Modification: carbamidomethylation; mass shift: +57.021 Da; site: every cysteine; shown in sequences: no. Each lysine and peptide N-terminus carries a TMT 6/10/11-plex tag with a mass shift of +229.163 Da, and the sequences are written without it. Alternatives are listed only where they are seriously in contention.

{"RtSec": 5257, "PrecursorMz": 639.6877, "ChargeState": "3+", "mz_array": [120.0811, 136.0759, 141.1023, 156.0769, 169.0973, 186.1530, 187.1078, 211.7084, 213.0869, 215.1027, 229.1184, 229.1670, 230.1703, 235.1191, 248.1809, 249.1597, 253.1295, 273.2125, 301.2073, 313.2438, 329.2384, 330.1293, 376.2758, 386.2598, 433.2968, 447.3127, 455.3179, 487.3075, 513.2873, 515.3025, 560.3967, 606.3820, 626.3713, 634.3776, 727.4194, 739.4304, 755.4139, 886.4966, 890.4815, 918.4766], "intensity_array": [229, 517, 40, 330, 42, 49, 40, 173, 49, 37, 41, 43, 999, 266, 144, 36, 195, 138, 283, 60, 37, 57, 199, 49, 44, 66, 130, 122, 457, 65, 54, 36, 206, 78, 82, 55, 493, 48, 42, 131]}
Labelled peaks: 156.0769 -> y(1), 253.1295 -> y(2), 739.4304 -> y(4), 886.4966 -> y(5), 301.2073 -> b(1), 513.2873 -> b(3), 626.3713 -> b(4), 755.4139 -> b(5), 918.4766 -> b(6), 235.1191 -> y(2)-H2O, 273.2125 -> a(1), 727.4194 -> a(5), 890.4815 -> a(6), 213.0869 -> internal-PD, 229.1184 -> internal-DL, 455.3179 -> internal-KP, 487.3075 -> internal-EK, 634.3776 -> internal-FEK, 120.0811 -> imm. F, 136.0759 -> imm. Y, 230.1703 -> cleaved tag
Ranking: {"APDLEYLFEKPH": 0.99}
Share of listed intensity explained: 79%
Cleavages seen: 9 of 11
Protein's organism: Mus musculus
Precursor neutral mass: 1916.041 Da
Order not shown by the fragments: P2-D3, E9-K10

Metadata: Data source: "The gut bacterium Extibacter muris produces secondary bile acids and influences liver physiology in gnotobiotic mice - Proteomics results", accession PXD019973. Material from Mus musculus was analysed. The protease here was trypsin. Source instrument: Q Exactive HF.